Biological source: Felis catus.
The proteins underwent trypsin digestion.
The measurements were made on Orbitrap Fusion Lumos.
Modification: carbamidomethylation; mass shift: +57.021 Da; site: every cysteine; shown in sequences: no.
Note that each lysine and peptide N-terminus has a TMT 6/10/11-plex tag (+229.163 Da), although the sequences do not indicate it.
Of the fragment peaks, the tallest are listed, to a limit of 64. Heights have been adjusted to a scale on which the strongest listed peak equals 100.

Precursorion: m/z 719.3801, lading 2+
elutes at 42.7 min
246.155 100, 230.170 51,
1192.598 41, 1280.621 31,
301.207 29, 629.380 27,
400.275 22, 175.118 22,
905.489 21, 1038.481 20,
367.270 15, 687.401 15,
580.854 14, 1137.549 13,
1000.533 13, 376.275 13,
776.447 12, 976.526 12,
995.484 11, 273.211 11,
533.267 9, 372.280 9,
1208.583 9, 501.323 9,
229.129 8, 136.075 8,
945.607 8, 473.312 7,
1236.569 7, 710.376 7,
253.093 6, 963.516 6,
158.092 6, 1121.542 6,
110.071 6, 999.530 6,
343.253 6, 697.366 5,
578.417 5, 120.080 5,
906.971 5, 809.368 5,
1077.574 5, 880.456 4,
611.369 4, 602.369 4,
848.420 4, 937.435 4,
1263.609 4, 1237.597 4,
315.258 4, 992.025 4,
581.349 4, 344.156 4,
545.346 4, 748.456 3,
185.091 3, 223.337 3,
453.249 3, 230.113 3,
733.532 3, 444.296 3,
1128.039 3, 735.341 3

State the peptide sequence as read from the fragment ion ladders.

A precursor at m/z 719.3801 with charge 2+ means a neutral mass of 1436.746 Da.

y fragments, read from the C-terminus, starting with one water and one proton (19.018):
y1 175.118: +156.100 = R
y2 246.155: +71.037 = A
y? 533.267: +287.112 = a mass that would fit T + W
y? 937.435: +404.168 = residues left unassigned
y? 1038.481: +101.046 = T
y? 1137.549: +99.068 = V
Going from the last y ion to the whole peptide (MH+): 300.20 = A with the terminal +229.16

b series, N-terminal end first, starting from the mass of a proton (1.007):
b1 301.207: +300.200 = A with the terminal +229.16
b2 400.275: +99.068 = V
b3 501.323: +101.048 = T
b4 629.380: +128.057 = Q
b5 776.447: +147.067 = F
b6 905.489: +129.042 = E
b7 976.526: +71.037 = A
b8 1077.574: +101.048 = T
b9 1192.598: +115.024 = D
Going from the last b ion to the whole peptide (MH+ minus water): 227.14 = a mass that would fit A + R, or L/I + N, or Q + V

Result: AVTQFEATDAR, 1436.746 Da (calculated).

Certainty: 0.99
Fragment ions: Imm-F (120.080); y1-NH3 (158.092); y1 (175.118); y2-NH3 (229.129); internal TQ (230.113); cleaved tag (230.170); y2 (246.155); a1 (273.211); b1 (301.207); y3-NH3 (344.156); a2 (372.280); b2 (400.275); b3 (501.323); y5 (533.267); b4-H2O (611.369); b4 (629.380); precursor-H2O++ (710.376); a5 (748.456); b5 (776.447); b6 (905.489); y8 (937.435); b7 (976.526); y9 (1038.481); b8 (1077.574); y10 (1137.549); b9 (1192.598)